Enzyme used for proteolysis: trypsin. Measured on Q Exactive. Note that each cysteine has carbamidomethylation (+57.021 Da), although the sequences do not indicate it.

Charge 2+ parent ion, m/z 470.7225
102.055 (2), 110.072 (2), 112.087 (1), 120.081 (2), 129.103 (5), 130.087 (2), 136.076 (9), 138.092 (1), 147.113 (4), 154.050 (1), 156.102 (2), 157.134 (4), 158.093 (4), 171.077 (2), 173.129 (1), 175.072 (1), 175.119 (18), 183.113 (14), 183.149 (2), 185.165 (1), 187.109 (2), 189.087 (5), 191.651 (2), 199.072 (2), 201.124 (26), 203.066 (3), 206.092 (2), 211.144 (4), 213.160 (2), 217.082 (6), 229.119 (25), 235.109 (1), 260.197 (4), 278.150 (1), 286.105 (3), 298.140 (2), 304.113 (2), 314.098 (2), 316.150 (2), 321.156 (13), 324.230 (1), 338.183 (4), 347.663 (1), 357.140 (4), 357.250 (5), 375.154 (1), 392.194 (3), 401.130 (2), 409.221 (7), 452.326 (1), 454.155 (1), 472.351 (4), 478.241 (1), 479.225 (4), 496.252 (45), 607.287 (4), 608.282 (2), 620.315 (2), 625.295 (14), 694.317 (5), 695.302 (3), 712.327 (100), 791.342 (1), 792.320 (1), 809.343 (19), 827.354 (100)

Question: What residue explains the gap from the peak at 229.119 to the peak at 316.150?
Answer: Delta = 87.031; match: serine (S) (residue mass 87.032).

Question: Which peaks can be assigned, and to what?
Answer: 102.055: imm. E | 112.087: imm. R-NH3 | 136.076: imm. Y | 158.093: y1-NH3 | 175.072: DS-CO internal | 175.119: y1 | 189.087: SE-CO internal | 199.072: SE-H2O internal | 201.124: a2 | 203.066: DS internal | 217.082: SE internal | 229.119: b2 | 235.109: AY internal | 286.105: SES-H2O internal | 298.140: b3-H2O | 304.113: SES internal | 316.150: b3 | 321.156: y2-NH3 | 338.183: y2 | 347.663: y6-H2O++ | 375.154: SESA internal | 392.194: y3-NH3 | 409.221: y3 | 478.241: y4-H2O | 479.225: y4-NH3 | 496.252: y4 | 607.287: y5-H2O | 625.295: y5 | 694.317: y6-H2O | 695.302: y6-NH3 | 712.327: y6 | 809.343: y7-H2O | 827.354: y7

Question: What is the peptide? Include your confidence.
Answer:
#1 IDSESAYR 0.99

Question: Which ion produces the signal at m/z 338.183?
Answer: For m/z 338.183, the assignment is y2: the last 2 residues (YR), charge 1+.